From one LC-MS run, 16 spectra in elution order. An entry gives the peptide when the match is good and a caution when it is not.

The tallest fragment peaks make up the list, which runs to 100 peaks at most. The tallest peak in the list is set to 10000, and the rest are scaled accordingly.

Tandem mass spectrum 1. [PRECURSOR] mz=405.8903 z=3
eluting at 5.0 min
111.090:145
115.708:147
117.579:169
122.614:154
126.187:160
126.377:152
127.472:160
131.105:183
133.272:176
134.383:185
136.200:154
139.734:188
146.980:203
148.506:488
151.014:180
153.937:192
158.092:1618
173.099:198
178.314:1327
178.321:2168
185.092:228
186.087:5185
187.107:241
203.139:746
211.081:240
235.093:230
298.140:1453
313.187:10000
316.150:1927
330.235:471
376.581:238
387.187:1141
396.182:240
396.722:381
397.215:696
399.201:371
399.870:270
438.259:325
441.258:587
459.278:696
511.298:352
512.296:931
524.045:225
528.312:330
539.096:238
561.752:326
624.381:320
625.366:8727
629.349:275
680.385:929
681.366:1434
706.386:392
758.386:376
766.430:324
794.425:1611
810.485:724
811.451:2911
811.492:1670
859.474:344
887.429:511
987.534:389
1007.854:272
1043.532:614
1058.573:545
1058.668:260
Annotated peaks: y1-NH3 = 158.09 | c3 = 459.28 | z9 = 1043.53 | c9 = 1058.57 | z8 = 887.43 | c2 = 330.24 | c8 = 987.53 | z7 = 758.39 | c7 = 859.47 | z6 = 629.35
Best match: RREESLAQAR - 0.90

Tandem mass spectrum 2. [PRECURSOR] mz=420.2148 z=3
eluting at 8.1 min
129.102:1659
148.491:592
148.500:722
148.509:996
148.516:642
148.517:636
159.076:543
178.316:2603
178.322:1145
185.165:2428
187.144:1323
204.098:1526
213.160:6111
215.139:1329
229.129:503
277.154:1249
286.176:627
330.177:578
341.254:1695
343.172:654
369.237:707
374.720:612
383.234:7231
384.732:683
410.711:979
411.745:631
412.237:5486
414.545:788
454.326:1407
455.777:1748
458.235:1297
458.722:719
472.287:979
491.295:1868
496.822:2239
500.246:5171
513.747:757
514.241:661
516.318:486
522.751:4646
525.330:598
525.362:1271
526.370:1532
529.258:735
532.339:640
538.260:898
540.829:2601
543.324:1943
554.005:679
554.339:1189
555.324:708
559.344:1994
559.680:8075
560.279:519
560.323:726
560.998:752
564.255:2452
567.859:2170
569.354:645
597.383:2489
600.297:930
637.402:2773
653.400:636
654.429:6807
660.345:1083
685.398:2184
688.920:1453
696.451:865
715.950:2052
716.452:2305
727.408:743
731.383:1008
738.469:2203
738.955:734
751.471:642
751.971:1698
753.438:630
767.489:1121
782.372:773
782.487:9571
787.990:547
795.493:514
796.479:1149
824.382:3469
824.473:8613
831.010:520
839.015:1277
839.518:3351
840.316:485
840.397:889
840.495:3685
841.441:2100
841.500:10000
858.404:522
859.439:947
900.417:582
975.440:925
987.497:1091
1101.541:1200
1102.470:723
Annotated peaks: y8++ = 522.75 | b2 = 215.14 | a2 = 187.14 | c9 = 1101.54 | c8 = 987.50 | c5 = 660.35 | c6 = 731.38 | c7 = 859.44 | z5 = 600.30 | z4 = 529.26 | y7++ = 458.72 | y8-NH3++ = 514.24 | z7 = 900.42
Best match: TIQYHAQQNR - 0.90
Likely interfering peptide: LVKPAQQG (2+, m/z 420.75): y2 = 204.10 | b2 = 213.16 | b3 = 341.25 | y5 = 500.25 | b6 = 637.40 | y7 = 727.41

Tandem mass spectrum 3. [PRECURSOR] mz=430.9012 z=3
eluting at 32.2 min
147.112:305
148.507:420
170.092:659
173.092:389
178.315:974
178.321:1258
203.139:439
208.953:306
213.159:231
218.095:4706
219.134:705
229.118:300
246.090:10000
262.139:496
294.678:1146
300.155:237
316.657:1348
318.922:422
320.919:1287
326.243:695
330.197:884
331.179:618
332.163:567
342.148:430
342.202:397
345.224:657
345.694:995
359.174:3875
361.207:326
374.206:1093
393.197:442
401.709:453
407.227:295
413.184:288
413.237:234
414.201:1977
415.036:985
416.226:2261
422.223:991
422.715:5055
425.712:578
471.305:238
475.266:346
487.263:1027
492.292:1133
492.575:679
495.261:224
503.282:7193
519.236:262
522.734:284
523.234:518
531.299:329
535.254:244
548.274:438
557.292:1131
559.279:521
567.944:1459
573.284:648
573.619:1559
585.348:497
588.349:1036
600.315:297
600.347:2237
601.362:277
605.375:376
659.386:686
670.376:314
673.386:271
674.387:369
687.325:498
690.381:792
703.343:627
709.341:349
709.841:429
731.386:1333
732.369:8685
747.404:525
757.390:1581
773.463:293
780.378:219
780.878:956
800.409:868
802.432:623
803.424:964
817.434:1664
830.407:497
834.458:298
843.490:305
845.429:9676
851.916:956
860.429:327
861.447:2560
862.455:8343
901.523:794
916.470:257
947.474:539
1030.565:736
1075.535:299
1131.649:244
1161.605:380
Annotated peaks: y5++ = 316.66 | b5++ = 294.68 | c4 = 492.29 | b5 = 588.35 | b6++ = 330.20 | z7 = 800.41 | c8 = 901.52 | c9 = 1030.57 | b6 = 659.39 | c3 = 345.22 | y10-NH3++ = 573.28 | y6 = 703.34 | z8 = 947.47 | z6 = 687.33 | c10 = 1161.61 | c5 = 605.38 | b4 = 475.27 | y1 = 147.11 | z9 = 1075.54 | c7 = 773.46 | z4 = 519.24 | y4 = 535.25
Best match: KAQFLAPQEMK - 0.90

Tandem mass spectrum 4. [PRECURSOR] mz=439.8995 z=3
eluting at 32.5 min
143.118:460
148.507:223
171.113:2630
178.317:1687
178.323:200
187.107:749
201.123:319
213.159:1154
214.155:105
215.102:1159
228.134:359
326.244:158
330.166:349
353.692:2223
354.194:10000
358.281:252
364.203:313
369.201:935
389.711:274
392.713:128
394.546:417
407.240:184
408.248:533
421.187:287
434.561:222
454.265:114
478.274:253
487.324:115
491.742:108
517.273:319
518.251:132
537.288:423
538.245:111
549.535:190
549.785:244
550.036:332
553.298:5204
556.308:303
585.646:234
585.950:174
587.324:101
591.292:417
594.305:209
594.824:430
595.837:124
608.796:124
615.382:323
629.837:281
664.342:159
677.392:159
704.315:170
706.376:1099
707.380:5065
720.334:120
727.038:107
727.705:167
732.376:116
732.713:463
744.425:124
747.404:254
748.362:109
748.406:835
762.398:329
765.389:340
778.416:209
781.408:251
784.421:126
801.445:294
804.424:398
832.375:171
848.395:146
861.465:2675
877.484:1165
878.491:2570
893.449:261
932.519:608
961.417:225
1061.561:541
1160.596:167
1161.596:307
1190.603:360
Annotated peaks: y5 = 591.29 | c5 = 615.38 | b6++ = 364.20 | c7 = 801.45 | y3 = 421.19 | c3 = 358.28 | z8 = 961.42 | z7 = 832.38 | z6 = 704.32 | c10 = 1160.60 | y7 = 848.40 | z4 = 518.25 | b7++ = 392.71 | b7 = 784.42 | c6 = 744.43 | y6 = 720.33 | c4 = 487.32
Best match: KIVEQEGLDMR - 0.90

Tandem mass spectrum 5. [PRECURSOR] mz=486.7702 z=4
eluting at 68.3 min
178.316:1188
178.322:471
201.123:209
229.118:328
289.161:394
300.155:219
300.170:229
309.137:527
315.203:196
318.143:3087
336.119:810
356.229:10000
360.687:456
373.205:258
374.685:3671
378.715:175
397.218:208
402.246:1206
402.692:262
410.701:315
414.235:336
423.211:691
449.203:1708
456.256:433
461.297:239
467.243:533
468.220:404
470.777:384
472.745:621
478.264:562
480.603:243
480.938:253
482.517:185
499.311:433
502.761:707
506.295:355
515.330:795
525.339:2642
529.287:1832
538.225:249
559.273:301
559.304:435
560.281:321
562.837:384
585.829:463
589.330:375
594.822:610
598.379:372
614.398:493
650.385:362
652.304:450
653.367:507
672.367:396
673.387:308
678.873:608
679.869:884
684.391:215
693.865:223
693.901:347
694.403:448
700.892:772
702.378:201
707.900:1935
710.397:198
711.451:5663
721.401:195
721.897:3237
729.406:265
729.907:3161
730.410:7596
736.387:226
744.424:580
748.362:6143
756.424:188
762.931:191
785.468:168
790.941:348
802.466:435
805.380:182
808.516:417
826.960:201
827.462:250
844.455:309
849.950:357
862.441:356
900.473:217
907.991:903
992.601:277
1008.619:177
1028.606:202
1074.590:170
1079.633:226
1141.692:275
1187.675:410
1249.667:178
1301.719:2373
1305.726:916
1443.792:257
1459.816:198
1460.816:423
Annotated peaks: y13 = 1301.72 | c18++ = 907.99 | y10++ = 502.76 | y12++ = 594.82 | z14++ = 678.87 | y9++ = 467.24 | c14++ iso1 = 694.40 | y11++ = 559.30 | b11++ = 562.84 | b9++ = 470.78 | c5 = 589.33 | c13++ = 650.39 | z17++ = 849.95 | b10++ = 506.30 | c16++ = 790.94 | c14++ = 693.90 | b8++ = 414.24 | z5+H = 560.28 | y8++ = 410.70 | z5 = 559.27 | c11 = 1141.69 | z8++ = 402.69 | y11+++ = 373.21 | b8 = 827.46 | z15++ = 736.39 | z18++ = 900.47 | c10 = 1028.61 | b7 = 756.42 | parent-NH3++++ = 482.52 | z8+H = 805.38 | b7++ = 378.72
Best match: KTQVDALAIAIGTSHGAYK - 0.90
Likely interfering peptide: HEPSSPLPVLLNR (3+, m/z 486.94): y2 = 289.16 | y3 = 402.25 | y4 = 515.33 | b5 = 538.23 | y5 = 614.40 | y6 = 711.45 | b7 = 748.36 | y9 = 1008.62

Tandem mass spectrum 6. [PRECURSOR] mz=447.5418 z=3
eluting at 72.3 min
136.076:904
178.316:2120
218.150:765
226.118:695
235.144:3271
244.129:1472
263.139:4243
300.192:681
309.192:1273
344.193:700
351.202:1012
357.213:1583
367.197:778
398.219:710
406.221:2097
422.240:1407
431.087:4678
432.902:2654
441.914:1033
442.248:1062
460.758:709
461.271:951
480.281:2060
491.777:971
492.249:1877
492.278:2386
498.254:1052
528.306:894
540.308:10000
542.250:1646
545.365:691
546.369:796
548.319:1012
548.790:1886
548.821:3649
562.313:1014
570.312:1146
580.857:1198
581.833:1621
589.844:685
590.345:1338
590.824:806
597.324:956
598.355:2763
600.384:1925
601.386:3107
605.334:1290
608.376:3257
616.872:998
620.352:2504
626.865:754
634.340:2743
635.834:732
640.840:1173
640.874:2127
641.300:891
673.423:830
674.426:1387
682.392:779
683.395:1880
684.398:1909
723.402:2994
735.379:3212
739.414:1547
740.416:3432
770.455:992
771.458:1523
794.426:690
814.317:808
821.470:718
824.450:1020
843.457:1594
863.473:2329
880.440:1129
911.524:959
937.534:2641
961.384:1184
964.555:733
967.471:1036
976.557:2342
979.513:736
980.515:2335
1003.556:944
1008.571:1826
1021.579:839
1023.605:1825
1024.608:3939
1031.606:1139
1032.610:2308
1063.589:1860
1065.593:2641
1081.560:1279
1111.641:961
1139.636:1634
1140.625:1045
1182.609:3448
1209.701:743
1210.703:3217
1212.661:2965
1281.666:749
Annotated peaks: y8++ = 542.25 | c7 = 961.38 | immonium Y = 136.08 | z4 = 528.31 | c6 = 814.32
Best match: AWC[+57.0215]DTYFHIK - 0.80

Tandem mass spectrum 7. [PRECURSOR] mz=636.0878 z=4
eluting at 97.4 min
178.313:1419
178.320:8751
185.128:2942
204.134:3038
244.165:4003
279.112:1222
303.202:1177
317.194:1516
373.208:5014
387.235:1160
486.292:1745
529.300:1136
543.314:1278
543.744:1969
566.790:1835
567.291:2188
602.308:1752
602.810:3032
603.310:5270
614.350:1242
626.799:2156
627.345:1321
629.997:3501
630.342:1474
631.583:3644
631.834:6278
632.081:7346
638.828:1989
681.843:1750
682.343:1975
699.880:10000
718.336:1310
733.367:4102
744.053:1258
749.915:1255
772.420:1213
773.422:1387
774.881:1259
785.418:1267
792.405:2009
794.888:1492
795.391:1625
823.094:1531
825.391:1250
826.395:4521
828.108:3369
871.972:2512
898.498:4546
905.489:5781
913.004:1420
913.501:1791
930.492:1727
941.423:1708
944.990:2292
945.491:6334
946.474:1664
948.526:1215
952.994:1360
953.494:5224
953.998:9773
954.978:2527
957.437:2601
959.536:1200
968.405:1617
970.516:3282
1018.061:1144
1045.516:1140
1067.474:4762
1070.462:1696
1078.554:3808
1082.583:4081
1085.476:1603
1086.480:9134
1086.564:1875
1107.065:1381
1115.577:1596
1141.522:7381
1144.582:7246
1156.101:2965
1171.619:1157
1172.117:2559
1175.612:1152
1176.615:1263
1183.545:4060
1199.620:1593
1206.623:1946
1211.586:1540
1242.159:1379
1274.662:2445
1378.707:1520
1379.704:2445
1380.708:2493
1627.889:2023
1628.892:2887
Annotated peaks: z12++ = 699.88 | parent-NH3++++ iso1 = 632.08 | c11 = 1144.58 | parent-NH3++++ = 631.83 | c17++ = 905.49 | c6 = 603.31 | z6 = 733.37 | c20++ = 1082.58 | z19++ = 1078.55 | parent-H2O++++ = 631.58 | z17++ = 970.52 | c21++ = 1156.10 | y21++ iso1 = 1172.12 | b13 = 1380.71 | c15++ = 792.41 | b13-NH3++ = 682.34 | c22++ = 1206.62 | y19++ = 1086.56 | z16++ iso1 = 913.50 | c9 = 930.49 | z16++ = 913.00 | z20++ = 1107.07 | c7 = 718.34 | b15-H2O++ = 774.88 | y16+++ = 614.35 | z8 = 959.54 | c4 = 387.24 | y21++ = 1171.62 | c19++ = 1018.06 | c10 = 1045.52
Best match: QAIGSEDVIDVRPADLLKPEM[+15.9949]TK - 0.99

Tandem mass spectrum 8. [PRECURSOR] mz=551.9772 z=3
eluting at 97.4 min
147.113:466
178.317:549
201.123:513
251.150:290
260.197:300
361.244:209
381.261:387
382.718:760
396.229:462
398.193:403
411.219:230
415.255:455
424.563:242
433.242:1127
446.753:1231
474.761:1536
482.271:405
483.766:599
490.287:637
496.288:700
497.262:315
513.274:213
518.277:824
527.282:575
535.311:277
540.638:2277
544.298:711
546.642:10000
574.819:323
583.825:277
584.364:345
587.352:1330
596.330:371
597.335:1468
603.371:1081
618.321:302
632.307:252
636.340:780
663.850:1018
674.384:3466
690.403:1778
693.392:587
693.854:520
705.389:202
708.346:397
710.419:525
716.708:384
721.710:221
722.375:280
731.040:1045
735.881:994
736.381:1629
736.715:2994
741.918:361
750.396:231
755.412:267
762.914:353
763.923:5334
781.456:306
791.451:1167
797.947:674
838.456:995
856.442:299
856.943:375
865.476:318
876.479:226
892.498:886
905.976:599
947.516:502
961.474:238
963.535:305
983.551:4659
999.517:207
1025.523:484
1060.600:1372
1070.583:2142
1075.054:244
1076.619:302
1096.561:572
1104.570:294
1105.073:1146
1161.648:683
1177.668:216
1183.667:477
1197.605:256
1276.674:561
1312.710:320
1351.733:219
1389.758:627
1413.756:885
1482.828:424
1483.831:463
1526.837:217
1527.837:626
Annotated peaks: z6 = 674.38 | y6 = 690.40 | z5 = 587.35 | y7 = 791.45 | y5 = 603.37 | c4 = 496.29 | y4 = 490.29 | y1 = 147.11 | y7++ = 396.23 | c3 = 381.26 | c14++ = 762.91 | y2 = 260.20 | b2 = 251.15 | y3 = 361.24
Best match: LHLDELAATSLETLK - 0.90

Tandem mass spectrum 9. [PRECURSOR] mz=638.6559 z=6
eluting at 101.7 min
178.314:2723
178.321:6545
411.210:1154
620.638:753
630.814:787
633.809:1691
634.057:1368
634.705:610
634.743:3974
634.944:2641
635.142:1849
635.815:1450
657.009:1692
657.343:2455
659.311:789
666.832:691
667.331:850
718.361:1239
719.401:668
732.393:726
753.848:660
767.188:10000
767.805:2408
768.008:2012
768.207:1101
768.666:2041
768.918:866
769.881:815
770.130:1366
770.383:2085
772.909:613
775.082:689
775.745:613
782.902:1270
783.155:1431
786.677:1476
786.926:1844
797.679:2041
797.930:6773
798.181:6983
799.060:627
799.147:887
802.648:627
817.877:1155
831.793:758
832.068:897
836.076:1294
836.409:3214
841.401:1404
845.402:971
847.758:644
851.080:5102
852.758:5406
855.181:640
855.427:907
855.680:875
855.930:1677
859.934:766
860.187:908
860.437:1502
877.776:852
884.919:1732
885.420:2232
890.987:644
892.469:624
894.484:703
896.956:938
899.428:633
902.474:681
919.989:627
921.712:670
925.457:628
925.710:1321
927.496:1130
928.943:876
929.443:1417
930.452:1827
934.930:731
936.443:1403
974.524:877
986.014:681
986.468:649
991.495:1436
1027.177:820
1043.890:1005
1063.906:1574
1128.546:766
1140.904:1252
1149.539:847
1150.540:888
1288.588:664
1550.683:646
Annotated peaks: c18+++ iso1 = 657.34 | z15++ = 930.45 | c18+++ = 657.01 | parent-NH3^6 = 635.82 | z13++ = 817.88 | c3 = 411.21 | c17++ = 927.50 | b14-NH3++ = 769.88 | z19++ = 1128.55 | z15+++ = 620.64 | z12++ = 753.85
Best match: QQHLDLTPLLGSDHIPADKPQFC[+57.0215]QVDRNPPFDK - 0.60

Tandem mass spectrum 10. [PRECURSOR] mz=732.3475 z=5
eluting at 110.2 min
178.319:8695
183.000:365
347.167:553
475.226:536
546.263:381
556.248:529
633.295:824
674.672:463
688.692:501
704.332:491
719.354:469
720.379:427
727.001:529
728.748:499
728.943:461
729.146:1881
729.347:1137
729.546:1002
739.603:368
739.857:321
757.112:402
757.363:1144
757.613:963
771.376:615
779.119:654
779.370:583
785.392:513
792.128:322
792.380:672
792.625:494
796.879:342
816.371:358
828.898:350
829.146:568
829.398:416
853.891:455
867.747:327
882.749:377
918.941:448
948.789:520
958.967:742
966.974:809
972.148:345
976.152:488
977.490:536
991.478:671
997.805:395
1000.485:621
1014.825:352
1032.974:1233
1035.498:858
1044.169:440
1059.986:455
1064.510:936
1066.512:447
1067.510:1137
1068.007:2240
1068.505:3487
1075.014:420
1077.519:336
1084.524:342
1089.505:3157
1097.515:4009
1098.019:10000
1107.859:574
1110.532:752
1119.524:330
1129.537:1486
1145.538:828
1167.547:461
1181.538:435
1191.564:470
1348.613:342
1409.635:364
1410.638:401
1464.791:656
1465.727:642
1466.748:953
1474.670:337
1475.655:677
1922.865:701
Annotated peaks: parent-NH3^5 iso1 = 729.15 | parent-NH3^5 iso2 = 729.35 | c29+++ = 1067.51 | parent-NH3^5 iso3 = 729.55 | y6 = 633.30 | z21+++ = 771.38 | y14-NH3++ = 779.37 | y3 = 347.17 | y4 = 475.23 | c5 = 556.25 | parent-H2O^5 = 728.75 | y7 = 704.33 | y13++ = 719.35 | parent-NH3^5 = 728.94 | c32+++ = 1167.55 | y5 = 546.26 | z8 = 816.37 | c27+++ = 1014.83 | c20++ = 1119.52 | c23+++ = 867.75
Best match: AHNESIVFTNGC[+57.0215]FDILHAGHVTYLEQASAQGDR - 0.90

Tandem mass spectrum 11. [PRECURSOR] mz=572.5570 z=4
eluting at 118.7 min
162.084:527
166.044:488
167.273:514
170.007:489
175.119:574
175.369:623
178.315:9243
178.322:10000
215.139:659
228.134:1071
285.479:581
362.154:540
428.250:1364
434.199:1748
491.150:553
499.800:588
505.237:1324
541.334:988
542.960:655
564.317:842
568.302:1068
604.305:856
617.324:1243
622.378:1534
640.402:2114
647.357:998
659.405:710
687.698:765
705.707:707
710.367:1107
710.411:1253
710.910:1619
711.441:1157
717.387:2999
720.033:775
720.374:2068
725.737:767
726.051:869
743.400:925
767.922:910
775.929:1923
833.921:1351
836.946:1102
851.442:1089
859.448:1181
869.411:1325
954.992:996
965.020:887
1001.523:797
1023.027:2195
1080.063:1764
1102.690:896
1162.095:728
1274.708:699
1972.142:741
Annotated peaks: c20++ = 1023.03 | y15++ = 775.93 | z14++ iso1 = 710.91 | z6 = 622.38 | c16++ = 833.92 | c8 = 869.41 | z14++ = 710.41 | c6 = 617.32 | b2 = 228.13 | parent-NH3++++ = 568.30 | z15++ = 767.92 | z19++ = 965.02
Best match: INDSLGHDAGDQLLTVLAGHIK - 0.90

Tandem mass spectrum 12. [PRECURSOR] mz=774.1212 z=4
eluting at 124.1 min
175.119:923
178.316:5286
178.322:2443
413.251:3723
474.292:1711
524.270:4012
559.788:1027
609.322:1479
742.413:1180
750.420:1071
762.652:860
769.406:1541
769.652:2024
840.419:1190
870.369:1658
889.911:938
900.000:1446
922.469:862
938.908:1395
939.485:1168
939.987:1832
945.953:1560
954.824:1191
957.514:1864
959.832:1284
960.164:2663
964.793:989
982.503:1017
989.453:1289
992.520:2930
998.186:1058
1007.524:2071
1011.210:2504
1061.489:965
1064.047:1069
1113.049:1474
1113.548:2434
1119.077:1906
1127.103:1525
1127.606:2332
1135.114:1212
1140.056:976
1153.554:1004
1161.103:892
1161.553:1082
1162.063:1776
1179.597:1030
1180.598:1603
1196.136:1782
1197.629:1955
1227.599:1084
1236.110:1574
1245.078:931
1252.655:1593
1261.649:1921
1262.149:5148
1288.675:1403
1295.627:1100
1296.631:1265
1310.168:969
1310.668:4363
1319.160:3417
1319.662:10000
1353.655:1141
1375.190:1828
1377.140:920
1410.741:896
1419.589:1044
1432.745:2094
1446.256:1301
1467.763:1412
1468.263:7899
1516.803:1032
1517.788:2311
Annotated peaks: y11++ = 524.27 | z21++ iso1 = 1113.55 | y18++ iso1 = 939.99 | c9 = 870.37 | y13++ = 609.32 | z21++ = 1113.05 | b17++ = 938.91 | y18++ = 939.49 | y25-NH3++ = 1295.63 | z24++ = 1227.60 | c13 = 1419.59 | y12++ = 559.79 | c27++ = 1377.14
Best match: ADADNHGATDFTWDLFVVAGNPGVHAGNPK - 0.90

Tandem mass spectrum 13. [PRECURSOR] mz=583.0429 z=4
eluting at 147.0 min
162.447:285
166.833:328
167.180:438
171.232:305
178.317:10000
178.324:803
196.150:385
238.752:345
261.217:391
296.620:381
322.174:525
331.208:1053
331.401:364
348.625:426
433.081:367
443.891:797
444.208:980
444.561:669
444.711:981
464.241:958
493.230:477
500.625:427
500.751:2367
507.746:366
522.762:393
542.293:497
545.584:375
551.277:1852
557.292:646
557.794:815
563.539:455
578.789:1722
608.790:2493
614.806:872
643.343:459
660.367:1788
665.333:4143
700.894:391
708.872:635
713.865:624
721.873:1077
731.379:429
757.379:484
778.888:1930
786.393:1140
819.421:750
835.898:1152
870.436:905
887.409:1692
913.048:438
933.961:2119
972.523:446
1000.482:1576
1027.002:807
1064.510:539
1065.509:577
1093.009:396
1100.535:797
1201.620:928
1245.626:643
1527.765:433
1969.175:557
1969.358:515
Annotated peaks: y10++ = 608.79 | b9++ = 500.75 | c17++ = 933.96 | y9++ = 551.28 | c6 = 660.37 | parent-NH3++++ = 578.79 | b8 = 887.41 | z14++ = 835.90 | y12++ = 721.87 | c3 = 331.21 | b8++ iso1 = 444.71 | b8++ = 444.21 | z3 = 464.24 | b11++ = 614.81 | b10++ iso1 = 557.79 | c18++ = 1027.00 | y11+++ = 443.89 | c19++ = 1100.54 | b10++ = 557.29 | c11 = 1245.63 | z12++ = 713.87 | z18++ = 1064.51 | b6++ = 322.17 | b5 = 542.29 | b6 = 643.34 | b14 = 1527.77 | z19++ = 1093.01 | y8++ = 522.76
Best match: KGQDITDEILDGLEHGQWFK - 0.99

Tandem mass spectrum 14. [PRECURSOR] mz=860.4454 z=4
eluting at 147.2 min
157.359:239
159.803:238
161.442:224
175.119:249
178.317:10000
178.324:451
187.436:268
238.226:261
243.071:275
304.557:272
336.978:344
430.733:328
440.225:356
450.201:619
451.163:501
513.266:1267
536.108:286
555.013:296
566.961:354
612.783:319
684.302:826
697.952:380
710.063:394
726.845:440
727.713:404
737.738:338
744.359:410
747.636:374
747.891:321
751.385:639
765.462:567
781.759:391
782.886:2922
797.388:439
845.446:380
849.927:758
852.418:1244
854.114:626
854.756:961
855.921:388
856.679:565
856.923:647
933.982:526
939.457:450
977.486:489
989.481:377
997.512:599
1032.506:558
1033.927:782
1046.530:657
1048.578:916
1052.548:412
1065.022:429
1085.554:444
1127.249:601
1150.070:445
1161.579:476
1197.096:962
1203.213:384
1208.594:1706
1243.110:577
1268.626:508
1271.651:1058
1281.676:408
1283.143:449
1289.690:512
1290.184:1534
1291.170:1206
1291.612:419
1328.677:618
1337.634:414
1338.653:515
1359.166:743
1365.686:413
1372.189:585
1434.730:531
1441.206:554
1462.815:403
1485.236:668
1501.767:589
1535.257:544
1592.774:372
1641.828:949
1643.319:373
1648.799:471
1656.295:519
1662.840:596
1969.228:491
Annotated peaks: c10 = 1048.58 | z30+++ = 1046.53 | c24++ = 1243.11 | c7 = 765.46 | c30++ = 1535.26 | z18++ = 933.98 | z19++ = 977.49 | c22++ = 1150.07 | z14 = 1462.82 | b8-H2O = 845.45 | c19++ = 989.48 | c4 = 440.23 | y1 = 175.12
Best match: VADHVLLDPAAVMHSSMADLAHSVGISEPTIVR - 0.90

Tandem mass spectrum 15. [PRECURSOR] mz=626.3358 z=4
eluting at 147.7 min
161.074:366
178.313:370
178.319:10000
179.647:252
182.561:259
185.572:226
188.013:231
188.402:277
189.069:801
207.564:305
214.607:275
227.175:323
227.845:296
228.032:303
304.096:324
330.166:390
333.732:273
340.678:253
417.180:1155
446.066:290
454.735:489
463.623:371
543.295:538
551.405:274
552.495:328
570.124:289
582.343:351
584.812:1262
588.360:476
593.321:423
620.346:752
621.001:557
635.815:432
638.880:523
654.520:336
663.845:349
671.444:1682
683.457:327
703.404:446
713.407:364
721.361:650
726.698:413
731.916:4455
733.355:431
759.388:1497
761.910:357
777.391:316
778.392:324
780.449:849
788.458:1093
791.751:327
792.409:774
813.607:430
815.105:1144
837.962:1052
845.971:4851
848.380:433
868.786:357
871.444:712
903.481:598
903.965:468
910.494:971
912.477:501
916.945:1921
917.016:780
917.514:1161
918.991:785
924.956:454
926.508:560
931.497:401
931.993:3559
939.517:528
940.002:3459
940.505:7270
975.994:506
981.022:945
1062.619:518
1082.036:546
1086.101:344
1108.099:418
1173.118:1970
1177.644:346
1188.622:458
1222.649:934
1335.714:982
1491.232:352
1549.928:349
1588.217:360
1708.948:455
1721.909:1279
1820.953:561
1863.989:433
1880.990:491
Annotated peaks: c20++ = 1173.12 | z15++ = 916.95 | c6 = 671.44 | y19+++ = 759.39 | z9++ = 584.81 | c12 = 1335.71 | c17++ = 981.02 | z12++ = 721.36 | z4 = 543.30 | c9 = 1062.62 | z7++ = 454.74 | c15 = 1708.95 | y15++ = 924.96 | z11++ = 663.85 | c10 = 1177.64 | b2 = 227.18 | y13-NH3++ = 777.39 | z5++ = 340.68
Best match: LLVNLTDYLDTGLFLDHRPMR - 0.99

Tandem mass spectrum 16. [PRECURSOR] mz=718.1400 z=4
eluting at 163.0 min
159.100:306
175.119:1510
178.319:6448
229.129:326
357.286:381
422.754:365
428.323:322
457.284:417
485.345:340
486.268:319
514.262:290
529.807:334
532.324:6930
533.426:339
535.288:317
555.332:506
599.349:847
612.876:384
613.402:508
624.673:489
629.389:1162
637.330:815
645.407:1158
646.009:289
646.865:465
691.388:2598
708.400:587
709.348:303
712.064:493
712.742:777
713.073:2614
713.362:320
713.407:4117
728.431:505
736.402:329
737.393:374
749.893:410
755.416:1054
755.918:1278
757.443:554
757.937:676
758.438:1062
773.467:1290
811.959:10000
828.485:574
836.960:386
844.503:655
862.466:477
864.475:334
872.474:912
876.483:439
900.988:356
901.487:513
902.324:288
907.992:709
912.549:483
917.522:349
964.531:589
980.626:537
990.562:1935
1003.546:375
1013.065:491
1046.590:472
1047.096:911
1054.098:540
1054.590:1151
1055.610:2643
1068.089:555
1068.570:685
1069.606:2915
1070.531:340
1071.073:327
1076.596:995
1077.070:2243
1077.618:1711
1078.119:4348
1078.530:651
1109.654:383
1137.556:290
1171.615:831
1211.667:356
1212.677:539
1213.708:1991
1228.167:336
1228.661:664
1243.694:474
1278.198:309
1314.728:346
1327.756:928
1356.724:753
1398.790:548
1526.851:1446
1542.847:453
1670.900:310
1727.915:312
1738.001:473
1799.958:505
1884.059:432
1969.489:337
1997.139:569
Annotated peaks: y9-H2O = 1055.61 | y1 = 175.12 | y16++ = 872.47 | c23++ = 1171.62 | c27++ = 1356.72 | c24++ iso1 = 1228.66 | z24++ = 1212.68 | y17++ iso1 = 901.49 | y18+++ = 624.67 | y15++ = 836.96 | y24-H2O++ = 1211.67 | y17++ = 900.99 | y8 = 917.52 | c24++ = 1228.17 | z16++ = 864.48 | z13++ = 736.40 | z16 = 1727.92 | z1 = 159.10
Best match: GWGESVIIGVAGAGQEIATRPFQLVTGR - 0.90
Likely interfering peptide: LLLAGQDLATISNAQIPFLR (3+, m/z 718.75): y4 = 532.32 | y5 = 645.41 | y6 = 773.47 | y7 = 844.50 | b11 = 1109.65

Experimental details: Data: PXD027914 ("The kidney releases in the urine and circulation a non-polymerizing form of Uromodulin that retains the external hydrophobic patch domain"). Experimental condition: organism: Homo sapiens; method: Orbitrap Fusion Lumos, trypsin digest, EThcD. Cleaved with trypsin. Which fragmentation method? EThcD.